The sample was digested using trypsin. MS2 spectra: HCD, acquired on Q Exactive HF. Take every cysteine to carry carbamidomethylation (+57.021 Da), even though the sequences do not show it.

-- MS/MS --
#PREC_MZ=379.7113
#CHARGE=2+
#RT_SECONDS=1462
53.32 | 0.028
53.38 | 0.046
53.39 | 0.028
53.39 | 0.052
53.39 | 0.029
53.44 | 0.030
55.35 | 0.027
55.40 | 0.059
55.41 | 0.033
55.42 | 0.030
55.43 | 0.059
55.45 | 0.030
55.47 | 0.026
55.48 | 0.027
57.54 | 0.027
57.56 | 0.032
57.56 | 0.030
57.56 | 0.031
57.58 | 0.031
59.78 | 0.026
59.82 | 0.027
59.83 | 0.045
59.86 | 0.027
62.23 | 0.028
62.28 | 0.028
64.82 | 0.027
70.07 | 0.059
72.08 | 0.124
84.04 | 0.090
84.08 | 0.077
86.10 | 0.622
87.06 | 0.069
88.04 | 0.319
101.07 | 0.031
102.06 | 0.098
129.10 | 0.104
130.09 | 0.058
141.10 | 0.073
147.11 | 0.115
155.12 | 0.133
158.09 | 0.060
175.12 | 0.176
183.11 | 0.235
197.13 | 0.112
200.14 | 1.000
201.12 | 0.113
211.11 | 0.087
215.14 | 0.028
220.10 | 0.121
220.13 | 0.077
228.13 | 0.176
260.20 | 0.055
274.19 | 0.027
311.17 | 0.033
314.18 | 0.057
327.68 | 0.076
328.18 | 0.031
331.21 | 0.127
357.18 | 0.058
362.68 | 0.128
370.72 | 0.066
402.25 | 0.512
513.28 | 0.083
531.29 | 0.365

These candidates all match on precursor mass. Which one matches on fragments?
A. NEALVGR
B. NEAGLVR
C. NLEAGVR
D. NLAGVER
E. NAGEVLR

C, that is, NLEAGVR.

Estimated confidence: 98%
Ions assigned:
mz,ion
72.08,imm V
84.04,imm E-H2O
86.10,imm L/I
87.06,a1
102.06,imm E
158.09,y1-NH3
175.12,y1
200.14,a2
211.11,b2-NH3
228.13,b2
274.19,y2
314.18,y3-NH3
331.21,y3
357.18,b3
402.25,y4
513.28,y5-H2O
531.29,y5